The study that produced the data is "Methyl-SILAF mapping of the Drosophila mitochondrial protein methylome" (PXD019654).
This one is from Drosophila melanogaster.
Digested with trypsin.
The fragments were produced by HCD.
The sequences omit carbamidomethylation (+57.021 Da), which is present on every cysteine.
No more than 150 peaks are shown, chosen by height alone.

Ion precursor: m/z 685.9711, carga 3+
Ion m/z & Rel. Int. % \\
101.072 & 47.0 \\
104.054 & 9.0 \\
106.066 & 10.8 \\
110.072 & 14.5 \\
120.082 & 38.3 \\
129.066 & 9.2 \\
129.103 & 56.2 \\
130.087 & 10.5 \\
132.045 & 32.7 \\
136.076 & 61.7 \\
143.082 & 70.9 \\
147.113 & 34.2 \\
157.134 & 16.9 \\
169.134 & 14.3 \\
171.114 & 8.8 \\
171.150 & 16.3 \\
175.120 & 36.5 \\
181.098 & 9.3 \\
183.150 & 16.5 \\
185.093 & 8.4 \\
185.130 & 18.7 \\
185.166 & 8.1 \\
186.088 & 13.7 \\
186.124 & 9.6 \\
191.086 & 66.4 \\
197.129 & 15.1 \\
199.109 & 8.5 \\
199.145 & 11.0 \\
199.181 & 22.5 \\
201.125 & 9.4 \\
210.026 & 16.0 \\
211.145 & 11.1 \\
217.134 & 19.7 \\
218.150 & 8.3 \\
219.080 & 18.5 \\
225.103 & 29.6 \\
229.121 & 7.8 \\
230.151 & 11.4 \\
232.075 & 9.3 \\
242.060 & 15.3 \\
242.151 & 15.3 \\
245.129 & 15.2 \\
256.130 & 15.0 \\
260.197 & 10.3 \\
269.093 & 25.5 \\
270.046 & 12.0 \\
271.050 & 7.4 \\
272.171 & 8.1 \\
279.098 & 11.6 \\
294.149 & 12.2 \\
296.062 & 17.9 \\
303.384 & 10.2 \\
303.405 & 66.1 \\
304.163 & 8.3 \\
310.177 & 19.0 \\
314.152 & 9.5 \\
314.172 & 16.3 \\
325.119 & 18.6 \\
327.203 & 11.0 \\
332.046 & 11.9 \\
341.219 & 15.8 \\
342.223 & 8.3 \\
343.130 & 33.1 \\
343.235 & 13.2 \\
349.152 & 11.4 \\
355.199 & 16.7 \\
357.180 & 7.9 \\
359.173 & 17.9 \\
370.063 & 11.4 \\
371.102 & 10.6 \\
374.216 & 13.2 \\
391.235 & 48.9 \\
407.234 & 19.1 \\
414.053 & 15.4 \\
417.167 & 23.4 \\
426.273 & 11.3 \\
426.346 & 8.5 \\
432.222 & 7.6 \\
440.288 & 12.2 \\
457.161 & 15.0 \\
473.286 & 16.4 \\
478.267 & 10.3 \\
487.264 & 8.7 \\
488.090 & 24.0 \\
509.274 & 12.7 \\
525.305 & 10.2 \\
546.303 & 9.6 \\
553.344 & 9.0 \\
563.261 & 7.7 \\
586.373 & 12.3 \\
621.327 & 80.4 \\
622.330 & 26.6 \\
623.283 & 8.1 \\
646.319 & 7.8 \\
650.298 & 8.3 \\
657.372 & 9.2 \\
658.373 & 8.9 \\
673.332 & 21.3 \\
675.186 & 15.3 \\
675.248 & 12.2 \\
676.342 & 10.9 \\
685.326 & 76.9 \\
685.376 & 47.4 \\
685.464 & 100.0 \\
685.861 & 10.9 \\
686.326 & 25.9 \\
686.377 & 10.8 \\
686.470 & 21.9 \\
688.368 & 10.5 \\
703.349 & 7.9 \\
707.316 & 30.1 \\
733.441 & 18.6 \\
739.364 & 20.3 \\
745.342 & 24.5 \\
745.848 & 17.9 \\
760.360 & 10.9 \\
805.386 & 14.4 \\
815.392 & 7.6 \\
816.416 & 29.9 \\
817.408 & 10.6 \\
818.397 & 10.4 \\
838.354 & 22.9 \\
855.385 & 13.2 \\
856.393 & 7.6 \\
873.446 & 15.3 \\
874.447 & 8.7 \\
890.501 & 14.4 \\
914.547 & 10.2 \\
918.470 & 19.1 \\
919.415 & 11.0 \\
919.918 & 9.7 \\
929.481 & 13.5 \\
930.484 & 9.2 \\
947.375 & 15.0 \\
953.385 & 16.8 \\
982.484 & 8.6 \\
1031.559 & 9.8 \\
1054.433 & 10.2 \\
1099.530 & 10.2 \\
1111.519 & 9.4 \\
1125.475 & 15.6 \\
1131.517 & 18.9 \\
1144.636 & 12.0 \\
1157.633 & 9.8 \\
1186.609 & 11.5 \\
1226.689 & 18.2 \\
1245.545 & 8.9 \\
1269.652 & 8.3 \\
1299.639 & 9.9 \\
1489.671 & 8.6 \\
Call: SMQGYPFNPCLTEAQYK + a sodium ion in place of a proton (+21.982 Da) (site open) 0.40
Measured neutral mass: 2054.891 Da
Peaks accounted for:
* 191.086 = a2
* 136.076 = Y immonium
* 129.103 = y1-18
* 101.072 = Q immonium
* 120.082 = F immonium
* 147.113 = y1
* 745.342 = y12^2+
* 310.177 = y2
* 1131.517 = y9
* 219.080 = b2
* 745.848 = y12^2+ isotope
* 855.385 = y14^2+
* 509.274 = y4
* 919.415 = y15^2+
* 130.087 = y1-17
* 919.918 = y15^2+ isotope
* 104.054 = M immonium
* 1489.671 = y12
* 623.283 = y10^2+